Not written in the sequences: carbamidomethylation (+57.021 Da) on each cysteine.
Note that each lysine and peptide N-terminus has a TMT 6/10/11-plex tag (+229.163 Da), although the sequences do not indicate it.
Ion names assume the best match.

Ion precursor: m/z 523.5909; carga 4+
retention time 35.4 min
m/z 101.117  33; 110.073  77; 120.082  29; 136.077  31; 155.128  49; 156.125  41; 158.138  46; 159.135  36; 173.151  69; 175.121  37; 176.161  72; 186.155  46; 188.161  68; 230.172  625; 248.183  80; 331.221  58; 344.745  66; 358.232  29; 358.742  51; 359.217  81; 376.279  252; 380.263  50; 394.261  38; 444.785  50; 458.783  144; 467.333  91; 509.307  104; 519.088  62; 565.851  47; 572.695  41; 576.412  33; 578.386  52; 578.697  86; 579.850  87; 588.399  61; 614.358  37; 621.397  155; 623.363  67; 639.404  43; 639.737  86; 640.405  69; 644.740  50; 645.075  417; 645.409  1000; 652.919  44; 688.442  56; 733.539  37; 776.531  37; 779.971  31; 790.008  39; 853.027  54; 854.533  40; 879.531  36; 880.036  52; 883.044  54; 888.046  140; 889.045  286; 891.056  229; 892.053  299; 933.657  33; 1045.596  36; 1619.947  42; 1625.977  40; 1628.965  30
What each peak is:
230.172 tag ion
376.279 y1
458.783 b4^2+
467.333 y4^2+
579.850 b6^2+
359.217 b1
623.363 b7^2+
519.088 parent-H2O^4+
588.399 y6^2+
331.221 a1
688.442 y8^2+
578.386 y9^3+
358.742 b2^2+
652.919 y7^2+
572.695 b9^3+
394.261 b3^2+
733.539 y2
614.358 b7-H2O^2+
1045.596 b5
933.657 y4
ID: EKAEELSLKK
Confidence: almost certain
Modified residues: only the fixed ones
Formula: C83[13C]16H171N17[15N]4O26
Calculated mass: 2090.3122 Da
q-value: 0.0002
Protein: Myomesin-1 (Myom1, Q62234)
Residues: 228-237
Measured neutral mass: 2090.334 Da

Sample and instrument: Topical application of a cactus (Notocactus ottonis) cell extract, minoxidil (positive control) or vehicle was tested for hair growth in mice. Back skin was sampled at 1, 2 and 3 weeks for TMT-based proteomics. Skin proteins extracted, FASP trypsin digestion, TMT 10-plex labelling, basic pH reversed-phase stage-tip fractionation into 12 fractions, LC-MS/MS on Q Exactive. Recorded for this sample: organism: Mus musculus; material: skin; treatment: vehicle (propylene glycol, ethanol, water); time: 1 week; fraction: 4. Digested with trypsin. MS instrument: Q Exactive | fragmentation: HCD.